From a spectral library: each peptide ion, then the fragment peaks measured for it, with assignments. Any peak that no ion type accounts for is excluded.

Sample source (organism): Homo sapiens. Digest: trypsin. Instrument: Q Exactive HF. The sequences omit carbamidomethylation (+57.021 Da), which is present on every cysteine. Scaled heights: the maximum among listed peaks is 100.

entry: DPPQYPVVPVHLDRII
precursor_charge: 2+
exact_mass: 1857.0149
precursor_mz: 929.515
peaks:
  185.092: 22  # a2
  213.087: 23  # b2
  226.118: 39  # PQ internal
  292.129: 18  # b3-18
  310.138: 7  # b3
  389.180: 21  # PQY internal
  401.286: 24  # y3
  438.199: 32  # b4
  486.234: 19  # PPQY internal
  601.260: 26  # b5
  629.391: 9  # y5
  766.452: 6  # y6
  872.002: 44  # y15(2+)
  962.576: 56  # y8
  1061.639: 9  # y9
  1257.766: 100  # y11
  1420.815: 25  # y12
  1645.932: 10  # y14
Certainty: 0.99

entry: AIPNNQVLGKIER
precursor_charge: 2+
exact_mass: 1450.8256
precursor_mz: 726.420
peaks:
  157.134: 20  # a2
  175.119: 12  # y1
  212.102: 16  # PN internal
  304.160: 4  # y2
  326.145: 9  # PNN internal
  417.246: 4  # y3
  454.202: 11  # PNNQ internal
  528.806: 3  # y9(2+)
  585.831: 11  # y10(2+)
  602.360: 14  # y5
  625.848: 23  # y11-17(2+)
  634.359: 100  # y11(2+)
  715.444: 32  # y6
  814.512: 15  # y7
  942.562: 10  # y8
  1056.624: 20  # y9
  1170.651: 5  # y10
  1267.721: 16  # y11
Certainty: 0.99

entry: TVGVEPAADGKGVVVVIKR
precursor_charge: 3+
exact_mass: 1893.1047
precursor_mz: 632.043
peaks:
  129.102: 34  # VG-28 internal
  157.096: 10  # VG internal
  169.096: 6  # PA internal
  173.128: 100  # a2
  175.119: 20  # y1
  186.123: 6  # GK internal
  201.123: 27  # b2
  258.144: 8  # b3
  515.368: 9  # y4
  540.278: 6  # PAADGK internal
  704.938: 63  # y14(2+)
  713.493: 7  # y6
  760.462: 15  # y15-18(2+)
  760.950: 7  # y15-17(2+)
  769.465: 6  # y15(2+)
  847.510: 34  # y17(2+)
  869.586: 12  # y8
  1054.702: 8  # y10
  1408.836: 6  # y14
Certainty: 0.99